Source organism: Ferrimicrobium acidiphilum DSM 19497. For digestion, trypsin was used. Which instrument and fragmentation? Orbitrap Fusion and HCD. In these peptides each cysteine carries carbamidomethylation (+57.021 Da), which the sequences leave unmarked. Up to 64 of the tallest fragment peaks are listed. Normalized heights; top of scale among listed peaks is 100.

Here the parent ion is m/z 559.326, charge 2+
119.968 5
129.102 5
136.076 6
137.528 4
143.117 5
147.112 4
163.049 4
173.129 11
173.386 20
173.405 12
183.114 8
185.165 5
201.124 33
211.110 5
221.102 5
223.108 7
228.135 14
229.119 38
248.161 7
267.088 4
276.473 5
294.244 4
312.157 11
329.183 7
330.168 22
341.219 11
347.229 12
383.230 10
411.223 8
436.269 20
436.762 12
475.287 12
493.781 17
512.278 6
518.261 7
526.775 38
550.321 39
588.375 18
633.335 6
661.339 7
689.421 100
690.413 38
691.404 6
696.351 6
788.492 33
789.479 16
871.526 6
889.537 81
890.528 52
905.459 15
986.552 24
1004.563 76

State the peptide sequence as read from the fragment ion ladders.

The neutral mass is 1116.637 Da for the 2+ precursor at m/z 559.326.

y ladder, read from the C-terminal end, beginning with water plus a proton (19.018):
y1 147.112: +128.094 = K
y2 248.161: +101.049 = T
y3 347.229: +99.068 = V
y4 475.287: +128.058 = Q
y5 588.375: +113.088 = L/I
y6 689.421: +101.046 = T
y7 788.492: +99.071 = V
y8 889.537: +101.045 = T
y9 1004.563: +115.026 = tentatively D
From the final y ion to the full peptide (MH+): 113.08 = L/I

Beginning at a proton (1.007), read the b ions from the N-terminus:
b2 229.119: +228.112 = a gap (could be D + L/I, or E + V, or M + P, in either order)
b3 330.168: +101.049 = T

Sequence with mass gaps: L[gap 115.026]TVTLQVTK. L = Leu or Ile.

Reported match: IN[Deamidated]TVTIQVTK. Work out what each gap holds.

115.026 Da is N[Deamidated], whose residues add up to 115.027.
Total: 1116.639 Da calculated, 1116.637 Da from the precursor.

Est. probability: 0.99
Fragment ions: 147.112 [y1] | 248.161 [y2] | 347.229 [y3] | 475.287 [y4] | 588.375 [y5] | 689.421 [y6] | 788.492 [y7] | 889.537 [y8] | 1004.563 [y9] | 229.119 [b2] | 330.168 [b3] | 129.102 [y1-H2O] | 871.526 [y8-H2O] | 436.269 [y8-H2O++] | 436.762 [y8-NH3++] | 986.552 [y9-H2O] | 493.781 [y9-H2O++] | 211.110 [b2-H2O] | 312.157 [b3-H2O] | 411.223 [b4-H2O] | 201.124 [a2] | 550.321 [precursor-H2O++] | 228.135 [int(QV)] | 329.183 [int(QVT)] | 341.219 [int(IQV)]